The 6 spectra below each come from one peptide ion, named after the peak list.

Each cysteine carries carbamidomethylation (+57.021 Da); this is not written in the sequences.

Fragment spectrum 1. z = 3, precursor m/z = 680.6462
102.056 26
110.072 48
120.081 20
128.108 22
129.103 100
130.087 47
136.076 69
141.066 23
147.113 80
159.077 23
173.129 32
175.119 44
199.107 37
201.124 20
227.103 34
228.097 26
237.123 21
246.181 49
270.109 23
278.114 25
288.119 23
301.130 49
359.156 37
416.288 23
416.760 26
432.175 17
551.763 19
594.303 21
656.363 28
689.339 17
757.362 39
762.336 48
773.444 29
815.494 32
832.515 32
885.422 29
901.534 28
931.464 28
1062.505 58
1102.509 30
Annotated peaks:
175.12: y(1)
594.30: y(5)
757.36: y(6)
885.42: y(7)
201.12: b(2)
173.13: a(2)
102.06: immonium E
110.07: immonium H
120.08: immonium F
136.08: immonium Y
Likeliest peptide: VTPEQSDFGGHQYGNFTR
Confidence: probable
Calculated monoisotopic mass: 2038.9133 Da; Precursor mass error: +1.7 ppm; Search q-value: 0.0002; Protein match: CCR4-Not complex 3'-5'-exoribonuclease subunit Ccr4 (ccr4, Q9C2R2); Observed mass: 2038.917 Da

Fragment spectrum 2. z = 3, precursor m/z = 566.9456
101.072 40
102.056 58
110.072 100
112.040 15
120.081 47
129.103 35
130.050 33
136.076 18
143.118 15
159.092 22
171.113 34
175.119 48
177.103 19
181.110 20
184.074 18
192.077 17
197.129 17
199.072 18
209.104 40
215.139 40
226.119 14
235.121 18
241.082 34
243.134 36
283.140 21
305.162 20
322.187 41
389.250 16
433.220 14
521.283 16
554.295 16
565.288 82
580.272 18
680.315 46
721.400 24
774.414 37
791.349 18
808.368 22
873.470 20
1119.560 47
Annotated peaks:
175.12: y(1)
322.19: y(2)
565.29: y(4)
680.32: y(5)
808.37: y(6)
1119.56: y(9)
130.05: b(1)
580.27: b(5)
305.16: y(2)-NH3
791.35: y(6)-NH3
241.08: b(2)-H2O
102.06: a(1)
181.11: internal AH-CO
197.13: internal TI-H2O
209.10: internal AH
215.14: internal TI
235.12: internal HP
243.13: internal EI
101.07: immonium Q
110.07: immonium H
120.08: immonium F
159.09: immonium W
Likeliest peptide: (ac)-SEIAHPTIQDGWFR
Confidence: secure
Calculated monoisotopic mass: 1697.8162 Da; Precursor mass error: -0.7 ppm; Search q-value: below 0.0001; Protein match: Spermidine synthase (spe-3, Q9Y8H7); Observed mass: 1697.815 Da

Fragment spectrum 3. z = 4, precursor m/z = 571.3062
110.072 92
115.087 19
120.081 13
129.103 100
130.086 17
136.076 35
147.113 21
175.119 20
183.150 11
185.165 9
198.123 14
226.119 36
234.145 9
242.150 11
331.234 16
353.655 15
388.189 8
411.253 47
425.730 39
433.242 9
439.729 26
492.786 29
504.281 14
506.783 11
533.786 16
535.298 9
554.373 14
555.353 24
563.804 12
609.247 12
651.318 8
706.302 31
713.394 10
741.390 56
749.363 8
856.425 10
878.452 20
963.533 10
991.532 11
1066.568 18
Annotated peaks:
147.11: y(1)
234.15: y(2)
433.24: y(5)
504.28: y(6)
856.43: y(9)
1066.57: y(11)
533.79: y(11)++
741.39: b(7)
878.45: b(8)
439.73: b(8)++
991.53: b(9)
129.10: y(1)-H2O
130.09: y(1)-NH3
713.39: a(7)
963.53: a(9)
110.07: immonium H
Likeliest peptide: LADRDVAHLPQPINTHAGAASK
Confidence: probable
Calculated monoisotopic mass: 2281.1927 Da; Precursor mass error: +1.3 ppm; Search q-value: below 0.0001; Protein match: Formamidase (NCU02361, V5IMK5); Observed mass: 2281.196 Da

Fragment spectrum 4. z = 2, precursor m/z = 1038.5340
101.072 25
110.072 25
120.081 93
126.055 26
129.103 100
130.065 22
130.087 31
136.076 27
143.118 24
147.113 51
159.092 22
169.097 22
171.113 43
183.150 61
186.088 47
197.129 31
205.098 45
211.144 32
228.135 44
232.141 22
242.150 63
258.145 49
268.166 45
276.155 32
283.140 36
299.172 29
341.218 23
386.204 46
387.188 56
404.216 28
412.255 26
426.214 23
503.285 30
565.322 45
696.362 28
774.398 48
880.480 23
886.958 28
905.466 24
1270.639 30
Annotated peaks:
147.11: y(1)
276.16: y(2)
404.22: y(3)
503.29: y(4)
886.96: y(17)++
205.10: b(2)
129.10: y(1)-H2O
130.09: y(1)-NH3
258.15: y(2)-H2O
386.20: y(3)-H2O
387.19: y(3)-NH3
268.17: internal PLG
299.17: internal AVQ
101.07: immonium Q
110.07: immonium H
120.08: immonium F
Likeliest peptide: FGVPLGFGGPHAAFFAVQEK
Confidence: probable
Calculated monoisotopic mass: 2075.0629 Da; Precursor mass error: -4.5 ppm; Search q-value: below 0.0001; Protein match: Glycine cleavage system P protein (NCU02475, Q7SG89); Observed mass: 2075.053 Da

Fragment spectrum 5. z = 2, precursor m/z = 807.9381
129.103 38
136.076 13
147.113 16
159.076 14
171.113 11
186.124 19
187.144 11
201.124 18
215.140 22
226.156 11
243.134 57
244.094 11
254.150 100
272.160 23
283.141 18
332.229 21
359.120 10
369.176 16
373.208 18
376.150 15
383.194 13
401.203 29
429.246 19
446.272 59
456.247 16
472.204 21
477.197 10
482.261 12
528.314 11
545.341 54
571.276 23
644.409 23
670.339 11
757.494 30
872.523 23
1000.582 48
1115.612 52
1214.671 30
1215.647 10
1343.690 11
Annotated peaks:
147.11: y(1)
332.23: y(3)
446.27: y(4)
545.34: y(5)
644.41: y(6)
757.49: y(7)
872.52: y(8)
1000.58: y(10)
1115.61: y(11)
1214.67: y(12)
159.08: b(2)
272.16: b(3)
401.20: b(4)
129.10: y(1)-H2O
429.25: y(4)-NH3
528.31: y(5)-NH3
254.15: b(3)-H2O
383.19: b(4)-H2O
482.26: b(5)-H2O
373.21: a(4)
186.12: internal GK
187.14: internal TI-CO
215.14: internal TI
243.13: internal IE
244.09: internal DGA
359.12: internal DGAD
Likeliest peptide: GTIEVDGADLVVNGKK
Confidence: secure
Calculated monoisotopic mass: 1613.8625 Da; Precursor mass error: -0.5 ppm; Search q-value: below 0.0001; Protein match: Glyceraldehyde-3-phosphate dehydrogenase (gpd-1, P54118); Observed mass: 1613.862 Da

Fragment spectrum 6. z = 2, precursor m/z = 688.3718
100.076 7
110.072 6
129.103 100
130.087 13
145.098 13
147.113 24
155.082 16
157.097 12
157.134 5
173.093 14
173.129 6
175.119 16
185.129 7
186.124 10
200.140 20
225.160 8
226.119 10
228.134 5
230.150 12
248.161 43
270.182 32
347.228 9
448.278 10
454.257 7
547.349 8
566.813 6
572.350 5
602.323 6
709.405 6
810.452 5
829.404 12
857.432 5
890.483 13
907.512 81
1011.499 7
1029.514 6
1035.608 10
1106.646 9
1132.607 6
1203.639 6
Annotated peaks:
147.11: y(1)
248.16: y(2)
347.23: y(3)
448.28: y(4)
547.35: y(5)
890.48: y(8)
1132.61: y(11)
566.81: y(11)++
1203.64: y(12)
602.32: y(12)++
173.09: b(2)
829.40: b(9)
1029.51: b(11)
129.10: y(1)-H2O
130.09: y(1)-NH3
230.15: y(2)-H2O
155.08: b(2)-H2O
226.12: b(3)-H2O
1011.50: b(11)-H2O
145.10: a(2)
Likeliest peptide: ATAGGKDLDVTVTK
Confidence: secure
Calculated monoisotopic mass: 1374.7355 Da; Precursor mass error: -4.7 ppm; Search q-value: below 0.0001; Protein match: Probable endonuclease LCL3 (NCU02134, Q7SE42); Observed mass: 1374.729 Da

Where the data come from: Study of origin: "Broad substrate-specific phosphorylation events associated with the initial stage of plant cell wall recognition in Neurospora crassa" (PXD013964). organism=Neurospora crassa. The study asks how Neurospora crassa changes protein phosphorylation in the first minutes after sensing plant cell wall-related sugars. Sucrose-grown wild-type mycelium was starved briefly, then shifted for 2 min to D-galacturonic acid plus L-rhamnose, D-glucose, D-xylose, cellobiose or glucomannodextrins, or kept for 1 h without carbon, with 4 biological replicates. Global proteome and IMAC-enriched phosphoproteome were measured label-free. Conditions of this sample: strain: FGSC 2489; genotype: wild type; medium: Vogel's salts, pre-grown on 2% sucrose; treatment: D-galacturonic acid + L-rhamnose; dose: 1 mM each; time: 2 minute. Proteins were cut into peptides with trypsin. Measured on Q Exactive.